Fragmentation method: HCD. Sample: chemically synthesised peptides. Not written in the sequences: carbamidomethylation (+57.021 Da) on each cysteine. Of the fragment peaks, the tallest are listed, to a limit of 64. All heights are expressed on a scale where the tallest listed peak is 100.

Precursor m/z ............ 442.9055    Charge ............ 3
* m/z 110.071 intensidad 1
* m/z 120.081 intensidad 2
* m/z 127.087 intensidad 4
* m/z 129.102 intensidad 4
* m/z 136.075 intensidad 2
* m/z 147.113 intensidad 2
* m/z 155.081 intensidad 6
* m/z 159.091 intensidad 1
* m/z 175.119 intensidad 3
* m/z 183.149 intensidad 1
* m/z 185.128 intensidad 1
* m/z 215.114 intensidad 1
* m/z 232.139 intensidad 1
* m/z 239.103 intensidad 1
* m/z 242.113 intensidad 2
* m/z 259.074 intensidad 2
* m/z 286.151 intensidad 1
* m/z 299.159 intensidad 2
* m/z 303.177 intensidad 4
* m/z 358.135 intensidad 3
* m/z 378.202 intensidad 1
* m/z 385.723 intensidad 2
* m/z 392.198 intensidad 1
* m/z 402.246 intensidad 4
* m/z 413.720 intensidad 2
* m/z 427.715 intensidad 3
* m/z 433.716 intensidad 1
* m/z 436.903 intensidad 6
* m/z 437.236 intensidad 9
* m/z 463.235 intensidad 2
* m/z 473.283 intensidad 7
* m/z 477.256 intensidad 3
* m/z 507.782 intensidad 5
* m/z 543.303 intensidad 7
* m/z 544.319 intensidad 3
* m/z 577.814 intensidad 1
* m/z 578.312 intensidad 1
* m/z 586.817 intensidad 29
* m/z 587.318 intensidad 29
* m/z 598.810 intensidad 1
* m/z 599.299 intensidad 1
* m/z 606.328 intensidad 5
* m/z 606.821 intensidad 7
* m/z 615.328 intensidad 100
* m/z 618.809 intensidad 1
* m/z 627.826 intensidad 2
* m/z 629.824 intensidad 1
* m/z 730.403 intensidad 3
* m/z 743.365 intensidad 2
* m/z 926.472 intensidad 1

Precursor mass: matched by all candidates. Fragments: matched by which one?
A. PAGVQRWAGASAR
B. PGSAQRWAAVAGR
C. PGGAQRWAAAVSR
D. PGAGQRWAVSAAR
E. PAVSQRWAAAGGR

B, that is, PGSAQRWAAVAGR. Matched ions (b and y): 2 for A, 17 for B, 4 for C, 4 for D and 3 for E.

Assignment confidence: near certain
Explained peaks:
y12++: 615.328
y11++ M+1: 587.318
y11++: 586.817
precursor-H2O+++ M+1: 437.236
y10++: 543.303
y12-NH3++: 606.821
y5: 473.283
b2: 155.081
precursor-H2O+++: 436.903
y12-H2O++: 606.328
y9++: 507.782
a2: 127.087
y3: 303.177
y4: 402.246
y6: 544.319
y1: 175.119
b8++: 427.715
y7: 730.403
b3: 242.113
b6++: 299.159
b9++: 463.235
y11-H2O++ M+1: 578.312
y3-NH3: 286.151
y2: 232.139
b7++: 392.198
imm W: 159.091
y2-NH3: 215.114
y11-H2O++: 577.814